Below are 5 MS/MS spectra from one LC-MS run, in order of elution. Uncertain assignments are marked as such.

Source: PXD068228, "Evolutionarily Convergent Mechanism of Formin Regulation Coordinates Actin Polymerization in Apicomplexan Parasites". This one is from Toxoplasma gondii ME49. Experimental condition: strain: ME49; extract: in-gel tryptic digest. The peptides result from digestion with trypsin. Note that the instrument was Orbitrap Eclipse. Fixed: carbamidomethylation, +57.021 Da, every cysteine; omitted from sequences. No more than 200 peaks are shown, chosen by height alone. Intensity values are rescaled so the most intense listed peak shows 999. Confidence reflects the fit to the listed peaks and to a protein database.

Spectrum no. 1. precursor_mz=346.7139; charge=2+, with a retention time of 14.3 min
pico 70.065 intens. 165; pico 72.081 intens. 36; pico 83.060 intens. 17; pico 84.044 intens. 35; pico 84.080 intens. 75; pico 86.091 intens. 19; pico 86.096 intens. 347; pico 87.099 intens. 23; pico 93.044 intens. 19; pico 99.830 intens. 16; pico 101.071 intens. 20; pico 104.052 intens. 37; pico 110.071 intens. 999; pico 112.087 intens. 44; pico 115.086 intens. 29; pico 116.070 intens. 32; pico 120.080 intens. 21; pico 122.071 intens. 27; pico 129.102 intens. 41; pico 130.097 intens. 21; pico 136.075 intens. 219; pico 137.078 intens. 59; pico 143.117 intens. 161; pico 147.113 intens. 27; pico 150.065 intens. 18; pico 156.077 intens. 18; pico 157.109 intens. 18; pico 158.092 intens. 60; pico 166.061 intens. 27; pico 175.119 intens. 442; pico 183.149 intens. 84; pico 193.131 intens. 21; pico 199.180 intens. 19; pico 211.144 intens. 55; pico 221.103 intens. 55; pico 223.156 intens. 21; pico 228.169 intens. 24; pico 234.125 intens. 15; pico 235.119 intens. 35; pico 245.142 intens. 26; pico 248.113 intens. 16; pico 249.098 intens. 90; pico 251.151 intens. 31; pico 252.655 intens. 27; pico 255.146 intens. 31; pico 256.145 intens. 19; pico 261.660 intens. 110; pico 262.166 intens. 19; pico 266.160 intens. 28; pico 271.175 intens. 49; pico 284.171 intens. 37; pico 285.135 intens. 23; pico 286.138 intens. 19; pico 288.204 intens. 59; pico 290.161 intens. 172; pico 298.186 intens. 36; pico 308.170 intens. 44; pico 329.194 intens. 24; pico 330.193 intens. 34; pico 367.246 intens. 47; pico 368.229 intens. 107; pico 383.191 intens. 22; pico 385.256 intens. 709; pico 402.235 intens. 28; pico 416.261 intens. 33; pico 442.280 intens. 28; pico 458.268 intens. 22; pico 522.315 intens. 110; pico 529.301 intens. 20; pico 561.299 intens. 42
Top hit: unidentified

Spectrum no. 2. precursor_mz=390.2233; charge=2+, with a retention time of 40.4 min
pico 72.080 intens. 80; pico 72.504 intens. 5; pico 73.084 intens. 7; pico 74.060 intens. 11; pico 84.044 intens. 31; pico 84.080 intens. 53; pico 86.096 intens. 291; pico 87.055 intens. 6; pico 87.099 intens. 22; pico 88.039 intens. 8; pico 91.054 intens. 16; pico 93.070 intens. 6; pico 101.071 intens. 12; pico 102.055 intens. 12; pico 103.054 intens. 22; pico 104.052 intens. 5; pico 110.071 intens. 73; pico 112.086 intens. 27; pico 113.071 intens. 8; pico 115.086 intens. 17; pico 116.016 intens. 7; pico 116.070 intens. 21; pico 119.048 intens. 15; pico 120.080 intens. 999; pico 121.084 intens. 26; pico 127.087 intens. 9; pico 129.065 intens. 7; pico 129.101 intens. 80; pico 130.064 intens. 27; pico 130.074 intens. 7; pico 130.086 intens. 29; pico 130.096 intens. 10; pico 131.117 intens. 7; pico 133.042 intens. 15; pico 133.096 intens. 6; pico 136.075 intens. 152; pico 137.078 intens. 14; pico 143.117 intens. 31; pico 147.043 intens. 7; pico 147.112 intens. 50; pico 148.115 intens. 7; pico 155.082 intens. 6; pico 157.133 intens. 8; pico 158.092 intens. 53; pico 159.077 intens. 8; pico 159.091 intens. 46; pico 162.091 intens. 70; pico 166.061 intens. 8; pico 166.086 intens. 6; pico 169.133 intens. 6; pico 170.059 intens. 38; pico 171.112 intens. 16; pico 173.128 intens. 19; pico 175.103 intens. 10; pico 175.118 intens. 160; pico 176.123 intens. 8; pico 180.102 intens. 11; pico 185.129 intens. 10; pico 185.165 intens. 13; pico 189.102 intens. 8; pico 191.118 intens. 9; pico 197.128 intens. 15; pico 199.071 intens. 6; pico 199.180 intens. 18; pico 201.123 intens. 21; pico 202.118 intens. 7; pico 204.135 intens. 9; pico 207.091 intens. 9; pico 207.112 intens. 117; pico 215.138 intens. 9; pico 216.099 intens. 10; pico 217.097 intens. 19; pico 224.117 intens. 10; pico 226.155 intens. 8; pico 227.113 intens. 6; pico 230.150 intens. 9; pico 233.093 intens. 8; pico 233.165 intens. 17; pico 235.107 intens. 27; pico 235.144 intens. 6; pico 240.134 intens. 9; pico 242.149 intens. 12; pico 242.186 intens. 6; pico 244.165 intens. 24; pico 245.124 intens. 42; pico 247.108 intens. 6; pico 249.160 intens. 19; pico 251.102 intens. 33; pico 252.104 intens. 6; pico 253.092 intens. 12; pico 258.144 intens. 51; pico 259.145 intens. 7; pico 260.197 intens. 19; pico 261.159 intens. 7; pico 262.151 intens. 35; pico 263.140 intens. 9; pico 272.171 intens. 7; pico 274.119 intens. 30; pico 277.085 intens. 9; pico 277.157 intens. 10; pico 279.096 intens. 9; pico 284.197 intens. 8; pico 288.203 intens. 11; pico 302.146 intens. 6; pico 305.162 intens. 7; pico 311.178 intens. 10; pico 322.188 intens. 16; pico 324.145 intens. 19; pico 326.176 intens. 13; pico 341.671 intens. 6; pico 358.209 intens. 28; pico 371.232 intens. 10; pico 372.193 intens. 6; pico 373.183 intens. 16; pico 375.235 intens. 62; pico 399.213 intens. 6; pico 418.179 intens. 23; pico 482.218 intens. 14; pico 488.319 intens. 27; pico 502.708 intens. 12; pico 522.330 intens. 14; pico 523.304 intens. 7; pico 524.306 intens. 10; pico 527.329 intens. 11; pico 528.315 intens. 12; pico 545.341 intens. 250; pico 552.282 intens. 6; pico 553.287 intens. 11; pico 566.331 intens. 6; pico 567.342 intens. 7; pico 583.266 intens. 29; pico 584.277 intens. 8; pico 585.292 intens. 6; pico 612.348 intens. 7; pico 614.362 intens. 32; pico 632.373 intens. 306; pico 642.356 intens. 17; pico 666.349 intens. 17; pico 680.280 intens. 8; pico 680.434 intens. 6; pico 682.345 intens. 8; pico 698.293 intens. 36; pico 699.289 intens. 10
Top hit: FSGLLSR, 0.98
Ions assigned: 175.12 [y1]; 262.15 [y2]; 375.24 [y3]; 488.32 [y4]; 545.34 [y5]; 632.37 [y6]; 235.11 [b2]; 158.09 [y1-NH3]; 245.12 [y2-NH3]; 358.21 [y3-NH3]; 527.33 [y5-H2O]; 528.32 [y5-NH3]; 614.36 [y6-H2O]; 217.10 [b2-H2O]; 274.12 [b3-H2O]; 207.11 [a2]; 143.12 [int. GL-CO]; 171.11 [int. GL]; 173.13 [int. LS-CO]; 201.12 [int. LS]; 240.13 [int. SGL-H2O]; 258.14 [int. SGL]; 284.20 [int. GLL]; 371.23 [int. SGLL]; 86.10 [immonium L/I]; 112.09 [immonium R-NH3]; 120.08 [immonium F]; 87.10 [immonium L/I+i]; 121.08 [immonium F+i]; 176.12 [y1+i]

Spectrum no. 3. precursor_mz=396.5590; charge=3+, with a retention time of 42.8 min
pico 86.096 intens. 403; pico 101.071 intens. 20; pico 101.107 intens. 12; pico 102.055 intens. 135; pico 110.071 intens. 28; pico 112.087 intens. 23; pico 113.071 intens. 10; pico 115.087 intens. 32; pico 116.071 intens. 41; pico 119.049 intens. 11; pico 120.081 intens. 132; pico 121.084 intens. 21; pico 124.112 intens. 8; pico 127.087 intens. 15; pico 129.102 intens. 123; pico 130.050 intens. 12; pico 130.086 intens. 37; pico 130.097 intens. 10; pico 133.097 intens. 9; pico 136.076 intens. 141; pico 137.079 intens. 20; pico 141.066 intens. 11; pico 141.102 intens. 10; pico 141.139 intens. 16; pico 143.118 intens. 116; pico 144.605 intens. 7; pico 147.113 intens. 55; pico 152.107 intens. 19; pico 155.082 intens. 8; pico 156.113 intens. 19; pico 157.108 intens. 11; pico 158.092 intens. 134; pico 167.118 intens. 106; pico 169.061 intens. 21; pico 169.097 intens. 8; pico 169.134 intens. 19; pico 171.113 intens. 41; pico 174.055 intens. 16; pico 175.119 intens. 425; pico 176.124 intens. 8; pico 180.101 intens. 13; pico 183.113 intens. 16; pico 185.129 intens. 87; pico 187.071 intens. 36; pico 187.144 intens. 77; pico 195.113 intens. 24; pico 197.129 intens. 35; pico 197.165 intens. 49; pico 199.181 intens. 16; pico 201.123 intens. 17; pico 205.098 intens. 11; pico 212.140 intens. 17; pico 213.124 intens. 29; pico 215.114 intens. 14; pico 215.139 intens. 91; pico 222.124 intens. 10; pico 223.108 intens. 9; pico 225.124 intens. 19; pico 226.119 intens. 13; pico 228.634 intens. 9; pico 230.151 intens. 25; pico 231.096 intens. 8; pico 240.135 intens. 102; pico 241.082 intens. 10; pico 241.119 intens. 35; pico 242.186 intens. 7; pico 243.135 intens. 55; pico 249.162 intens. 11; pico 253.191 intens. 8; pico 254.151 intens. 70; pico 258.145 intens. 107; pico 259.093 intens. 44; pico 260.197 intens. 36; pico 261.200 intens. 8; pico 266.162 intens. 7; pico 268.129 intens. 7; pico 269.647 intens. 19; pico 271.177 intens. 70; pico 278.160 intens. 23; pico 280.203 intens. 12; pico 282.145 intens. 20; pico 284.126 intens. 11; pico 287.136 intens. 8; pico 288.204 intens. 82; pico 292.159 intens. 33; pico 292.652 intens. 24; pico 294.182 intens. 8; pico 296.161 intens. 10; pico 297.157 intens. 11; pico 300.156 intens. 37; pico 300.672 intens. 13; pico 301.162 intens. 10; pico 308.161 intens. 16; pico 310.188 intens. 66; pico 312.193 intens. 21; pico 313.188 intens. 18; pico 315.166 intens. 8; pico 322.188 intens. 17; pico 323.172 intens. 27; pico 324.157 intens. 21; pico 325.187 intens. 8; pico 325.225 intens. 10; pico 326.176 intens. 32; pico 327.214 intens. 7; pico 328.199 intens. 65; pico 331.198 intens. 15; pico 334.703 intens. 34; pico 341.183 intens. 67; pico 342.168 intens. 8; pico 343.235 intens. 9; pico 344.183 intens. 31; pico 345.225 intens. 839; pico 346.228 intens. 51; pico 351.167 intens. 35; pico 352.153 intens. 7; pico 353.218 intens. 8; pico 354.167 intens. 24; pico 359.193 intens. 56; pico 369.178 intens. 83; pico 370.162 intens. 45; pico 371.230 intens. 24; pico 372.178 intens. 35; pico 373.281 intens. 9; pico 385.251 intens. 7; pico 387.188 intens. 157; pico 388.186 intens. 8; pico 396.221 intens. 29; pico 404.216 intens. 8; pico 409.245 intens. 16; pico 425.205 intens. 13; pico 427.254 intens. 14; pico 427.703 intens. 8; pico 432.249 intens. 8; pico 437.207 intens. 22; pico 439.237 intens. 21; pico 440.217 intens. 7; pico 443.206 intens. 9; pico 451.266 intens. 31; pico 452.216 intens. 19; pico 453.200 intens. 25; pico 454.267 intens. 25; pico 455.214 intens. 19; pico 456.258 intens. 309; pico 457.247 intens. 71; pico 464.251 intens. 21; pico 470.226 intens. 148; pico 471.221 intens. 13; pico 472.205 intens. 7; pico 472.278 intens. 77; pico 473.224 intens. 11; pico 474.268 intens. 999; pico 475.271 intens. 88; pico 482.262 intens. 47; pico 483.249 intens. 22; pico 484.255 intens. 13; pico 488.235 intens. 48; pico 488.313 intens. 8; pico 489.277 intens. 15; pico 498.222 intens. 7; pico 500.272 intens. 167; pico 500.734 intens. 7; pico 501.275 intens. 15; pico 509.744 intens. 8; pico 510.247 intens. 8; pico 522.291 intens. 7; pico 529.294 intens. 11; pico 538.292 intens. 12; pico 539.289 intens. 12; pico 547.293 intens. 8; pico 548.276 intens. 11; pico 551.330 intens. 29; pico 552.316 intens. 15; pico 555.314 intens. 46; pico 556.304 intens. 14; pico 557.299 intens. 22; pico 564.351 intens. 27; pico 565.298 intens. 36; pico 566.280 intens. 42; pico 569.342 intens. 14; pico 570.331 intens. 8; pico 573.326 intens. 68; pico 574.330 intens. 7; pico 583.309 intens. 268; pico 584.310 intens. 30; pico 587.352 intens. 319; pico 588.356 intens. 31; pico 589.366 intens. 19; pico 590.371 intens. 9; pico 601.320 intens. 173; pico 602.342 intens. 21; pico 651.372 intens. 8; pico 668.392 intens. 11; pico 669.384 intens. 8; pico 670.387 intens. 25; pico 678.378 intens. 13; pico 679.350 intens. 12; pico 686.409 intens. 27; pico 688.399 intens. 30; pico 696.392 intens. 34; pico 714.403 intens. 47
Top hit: LETEKLGLER, 0.60
Ions assigned: 175.12 [y1]; 474.27 [y4]; 587.35 [y5]; 294.18 [y5(2+)]; 243.14 [b2]; 344.18 [b3]; 473.22 [b4]; 601.32 [b5]; 714.40 [b6]; 157.11 [y1-H2O]; 158.09 [y1-NH3]; 287.14 [y2-NH3]; 456.26 [y4-H2O]; 228.63 [y4-H2O(2+)]; 569.34 [y5-H2O]; 570.33 [y5-NH3]; 225.12 [b2-H2O]; 455.21 [b4-H2O]; 583.31 [b5-H2O]; 292.16 [b5-H2O(2+)]; 292.65 [b5-NH3(2+)]; 696.39 [b6-H2O]; 215.14 [a2]; 573.33 [a5]; 686.41 [a6]; 143.12 [int. LG-CO]; 171.11 [int. LG]; 230.15 [int. EK-CO]; 231.10 [int. ET]; 240.14 [int. EK-H2O]; 242.19 [int. KL]; 258.15 [int. EK]; 282.15 [int. GLE-H2O]; 300.16 [int. GLE]; 341.18 [int. TEK-H2O]; 353.22 [int. EKL-H2O]; 359.19 [int. TEK]; 371.23 [int. EKL]; 472.28 [int. TEKL]; 488.24 [int. ETEK]; 86.10 [immonium L/I]; 101.11 [immonium K]; 102.06 [immonium E]; 112.09 [immonium R-NH3]; 176.12 [y1+i]; 301.16 [int. GLE+i]; 475.27 [y4+i]; 574.33 [a5+i]; 584.31 [b5-H2O+i]; 588.36 [y5+i]

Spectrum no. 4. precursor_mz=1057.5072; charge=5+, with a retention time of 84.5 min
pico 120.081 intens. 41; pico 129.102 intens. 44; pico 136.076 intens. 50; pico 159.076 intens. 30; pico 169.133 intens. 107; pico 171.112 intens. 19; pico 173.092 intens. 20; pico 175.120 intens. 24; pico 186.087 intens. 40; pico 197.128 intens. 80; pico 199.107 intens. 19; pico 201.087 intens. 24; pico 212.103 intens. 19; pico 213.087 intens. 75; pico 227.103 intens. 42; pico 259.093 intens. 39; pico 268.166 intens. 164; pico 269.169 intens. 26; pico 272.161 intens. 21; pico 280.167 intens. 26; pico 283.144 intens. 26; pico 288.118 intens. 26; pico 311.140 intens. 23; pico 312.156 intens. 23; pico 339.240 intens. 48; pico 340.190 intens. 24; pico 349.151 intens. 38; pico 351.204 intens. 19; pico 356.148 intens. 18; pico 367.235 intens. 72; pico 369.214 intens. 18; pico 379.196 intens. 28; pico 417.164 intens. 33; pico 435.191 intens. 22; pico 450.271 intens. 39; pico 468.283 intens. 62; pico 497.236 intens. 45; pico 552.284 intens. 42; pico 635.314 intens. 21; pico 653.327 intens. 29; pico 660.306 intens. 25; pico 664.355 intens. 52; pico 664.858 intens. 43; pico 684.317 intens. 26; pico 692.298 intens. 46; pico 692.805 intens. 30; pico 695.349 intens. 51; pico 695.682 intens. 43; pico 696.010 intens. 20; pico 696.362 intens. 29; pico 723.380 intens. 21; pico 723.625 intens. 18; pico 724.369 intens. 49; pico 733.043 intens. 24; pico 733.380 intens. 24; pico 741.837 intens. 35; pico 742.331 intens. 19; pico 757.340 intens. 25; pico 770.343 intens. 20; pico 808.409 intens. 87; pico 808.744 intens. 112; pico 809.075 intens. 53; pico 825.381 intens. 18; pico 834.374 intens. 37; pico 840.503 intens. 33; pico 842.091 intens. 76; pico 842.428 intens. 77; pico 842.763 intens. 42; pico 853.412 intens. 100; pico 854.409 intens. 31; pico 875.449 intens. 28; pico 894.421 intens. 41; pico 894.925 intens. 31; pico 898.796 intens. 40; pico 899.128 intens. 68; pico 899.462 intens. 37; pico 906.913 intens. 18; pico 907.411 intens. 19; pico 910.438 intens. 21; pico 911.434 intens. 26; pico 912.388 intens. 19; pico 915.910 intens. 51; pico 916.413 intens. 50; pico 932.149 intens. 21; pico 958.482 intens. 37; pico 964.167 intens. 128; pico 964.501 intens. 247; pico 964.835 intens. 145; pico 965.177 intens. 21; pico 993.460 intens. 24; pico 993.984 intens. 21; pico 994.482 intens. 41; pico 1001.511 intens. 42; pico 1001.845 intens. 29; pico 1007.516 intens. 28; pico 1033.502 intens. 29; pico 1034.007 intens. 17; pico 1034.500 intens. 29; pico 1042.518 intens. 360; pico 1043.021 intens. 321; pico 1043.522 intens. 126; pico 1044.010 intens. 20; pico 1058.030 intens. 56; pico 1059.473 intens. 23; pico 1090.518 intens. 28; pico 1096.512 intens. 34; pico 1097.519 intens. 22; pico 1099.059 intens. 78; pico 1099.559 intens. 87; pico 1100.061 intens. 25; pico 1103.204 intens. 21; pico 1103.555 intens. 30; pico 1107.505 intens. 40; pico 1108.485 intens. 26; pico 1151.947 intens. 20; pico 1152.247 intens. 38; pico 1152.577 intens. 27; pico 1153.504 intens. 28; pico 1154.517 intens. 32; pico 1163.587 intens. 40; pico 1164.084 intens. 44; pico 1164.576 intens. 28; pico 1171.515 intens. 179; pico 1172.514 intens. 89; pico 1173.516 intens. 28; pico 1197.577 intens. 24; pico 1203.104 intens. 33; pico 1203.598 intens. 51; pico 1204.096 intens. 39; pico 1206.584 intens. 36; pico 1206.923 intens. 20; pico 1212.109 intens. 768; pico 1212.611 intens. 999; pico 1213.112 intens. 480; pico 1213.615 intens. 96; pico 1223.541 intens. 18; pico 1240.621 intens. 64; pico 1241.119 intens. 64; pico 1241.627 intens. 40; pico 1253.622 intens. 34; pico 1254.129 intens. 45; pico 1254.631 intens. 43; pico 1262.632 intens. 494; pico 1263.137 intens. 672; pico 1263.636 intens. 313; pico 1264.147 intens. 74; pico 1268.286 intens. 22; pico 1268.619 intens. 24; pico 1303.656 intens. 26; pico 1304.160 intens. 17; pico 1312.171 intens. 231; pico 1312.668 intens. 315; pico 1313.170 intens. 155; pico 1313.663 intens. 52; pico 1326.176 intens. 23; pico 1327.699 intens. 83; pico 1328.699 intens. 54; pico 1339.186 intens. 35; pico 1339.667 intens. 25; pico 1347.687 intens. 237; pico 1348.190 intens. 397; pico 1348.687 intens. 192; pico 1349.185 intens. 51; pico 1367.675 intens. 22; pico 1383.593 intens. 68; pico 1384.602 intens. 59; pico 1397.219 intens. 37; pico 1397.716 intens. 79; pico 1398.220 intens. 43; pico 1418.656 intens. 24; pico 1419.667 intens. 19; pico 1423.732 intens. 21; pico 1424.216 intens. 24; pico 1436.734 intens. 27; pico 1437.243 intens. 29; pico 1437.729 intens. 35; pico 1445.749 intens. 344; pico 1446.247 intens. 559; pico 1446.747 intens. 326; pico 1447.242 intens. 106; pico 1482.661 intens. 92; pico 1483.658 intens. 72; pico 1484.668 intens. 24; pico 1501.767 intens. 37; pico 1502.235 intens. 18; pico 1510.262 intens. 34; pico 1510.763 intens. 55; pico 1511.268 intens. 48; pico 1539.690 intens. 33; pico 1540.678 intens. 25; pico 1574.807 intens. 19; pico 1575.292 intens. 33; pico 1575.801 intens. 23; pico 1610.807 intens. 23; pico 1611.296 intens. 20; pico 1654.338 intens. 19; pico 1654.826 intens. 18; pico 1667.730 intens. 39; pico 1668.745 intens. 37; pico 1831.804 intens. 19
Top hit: no peptide assigned

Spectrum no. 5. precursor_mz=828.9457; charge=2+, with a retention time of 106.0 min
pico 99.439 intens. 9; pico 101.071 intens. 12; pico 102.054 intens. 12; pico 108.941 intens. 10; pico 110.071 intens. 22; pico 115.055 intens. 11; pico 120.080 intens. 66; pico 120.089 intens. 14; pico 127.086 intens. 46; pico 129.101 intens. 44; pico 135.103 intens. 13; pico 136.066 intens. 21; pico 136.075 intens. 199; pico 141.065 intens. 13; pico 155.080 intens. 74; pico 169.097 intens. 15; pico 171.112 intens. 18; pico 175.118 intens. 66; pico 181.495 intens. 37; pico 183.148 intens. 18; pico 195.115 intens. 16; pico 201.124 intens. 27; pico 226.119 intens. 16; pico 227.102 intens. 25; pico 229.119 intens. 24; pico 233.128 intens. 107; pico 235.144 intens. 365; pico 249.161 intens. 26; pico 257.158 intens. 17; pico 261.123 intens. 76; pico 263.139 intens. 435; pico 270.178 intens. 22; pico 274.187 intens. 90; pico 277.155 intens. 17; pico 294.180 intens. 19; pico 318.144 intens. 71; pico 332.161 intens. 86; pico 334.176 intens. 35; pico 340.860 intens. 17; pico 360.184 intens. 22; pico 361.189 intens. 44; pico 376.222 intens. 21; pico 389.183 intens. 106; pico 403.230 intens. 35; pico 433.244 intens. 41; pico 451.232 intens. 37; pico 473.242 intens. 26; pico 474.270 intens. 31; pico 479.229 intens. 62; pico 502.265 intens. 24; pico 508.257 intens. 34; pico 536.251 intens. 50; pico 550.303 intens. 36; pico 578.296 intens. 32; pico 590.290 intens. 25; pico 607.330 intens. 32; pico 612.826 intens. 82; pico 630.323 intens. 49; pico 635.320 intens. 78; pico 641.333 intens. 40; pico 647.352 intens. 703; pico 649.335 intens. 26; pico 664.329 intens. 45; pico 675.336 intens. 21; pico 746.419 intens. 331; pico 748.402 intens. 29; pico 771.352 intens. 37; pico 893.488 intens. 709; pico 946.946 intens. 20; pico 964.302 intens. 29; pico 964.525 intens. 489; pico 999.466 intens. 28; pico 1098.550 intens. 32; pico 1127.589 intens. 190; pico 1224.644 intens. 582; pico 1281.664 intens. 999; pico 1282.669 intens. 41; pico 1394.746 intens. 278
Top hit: no reliable match